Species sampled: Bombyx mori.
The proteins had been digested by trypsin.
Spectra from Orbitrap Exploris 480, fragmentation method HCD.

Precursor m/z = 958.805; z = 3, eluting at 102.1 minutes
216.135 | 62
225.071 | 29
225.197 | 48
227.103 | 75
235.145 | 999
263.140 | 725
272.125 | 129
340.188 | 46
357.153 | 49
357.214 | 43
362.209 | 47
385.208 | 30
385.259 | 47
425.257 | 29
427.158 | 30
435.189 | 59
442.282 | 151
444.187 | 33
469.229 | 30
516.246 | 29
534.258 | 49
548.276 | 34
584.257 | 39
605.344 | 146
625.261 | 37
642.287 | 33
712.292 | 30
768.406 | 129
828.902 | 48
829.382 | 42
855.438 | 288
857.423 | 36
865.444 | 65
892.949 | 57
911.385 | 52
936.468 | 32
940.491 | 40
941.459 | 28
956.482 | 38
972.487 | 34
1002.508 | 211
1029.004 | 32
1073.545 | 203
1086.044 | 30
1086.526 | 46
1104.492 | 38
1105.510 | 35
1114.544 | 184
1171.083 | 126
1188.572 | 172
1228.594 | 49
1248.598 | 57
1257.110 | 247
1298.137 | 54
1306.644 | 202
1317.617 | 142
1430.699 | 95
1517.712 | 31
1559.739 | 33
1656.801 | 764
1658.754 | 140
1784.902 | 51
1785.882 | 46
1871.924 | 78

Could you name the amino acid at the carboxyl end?
R, arginine.

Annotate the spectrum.
216.135 → internal SK
227.103 → internal PE
235.145 → a2
263.140 → b2
272.125 → internal VGD
340.188 → internal PEL
357.153 → internal GNNA
362.209 → b3
385.208 → internal VGDL
385.259 → y3
425.257 → y4-NH3
435.189 → internal YVGD
442.282 → y4
469.229 → internal PELE
516.246 → b5-H2O
534.258 → b5
584.257 → internal PELED
605.344 → y5
768.406 → y6
828.902 → y14²⁺
855.438 → y7
892.949 → y15²⁺
936.468 → y16²⁺
1002.508 → y8
1029.004 → y18²⁺
1073.545 → y9
1114.544 → y20²⁺
1171.083 → y21²⁺
1188.572 → y10
1228.594 → y22²⁺
1248.598 → y23-NH3²⁺
1257.110 → y23²⁺
1298.137 → y24-NH3²⁺
1306.644 → y24²⁺
1317.617 → y11
1430.699 → y12
1559.739 → y13
1656.801 → y14
1784.902 → y15
1871.924 → y16

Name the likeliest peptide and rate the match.
VYVGDLGNNASKPELEDAFSYYGPLR
Reliability: 99%

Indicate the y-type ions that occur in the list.
y3, y4, y5, y6, y7, y8, y9, y10, y11, y12, y13, y14, y15, y16, y18, y20, y21, y22, y23 and y24.

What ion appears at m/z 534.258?
m/z: 534.258 | Ion: b5 | Description: the first 5 residues (VYVGD), charge 1+

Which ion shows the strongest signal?
The peak at m/z 235.145 belongs to a2, i.e. the first 2 residues (VY), charge 1+, minus CO.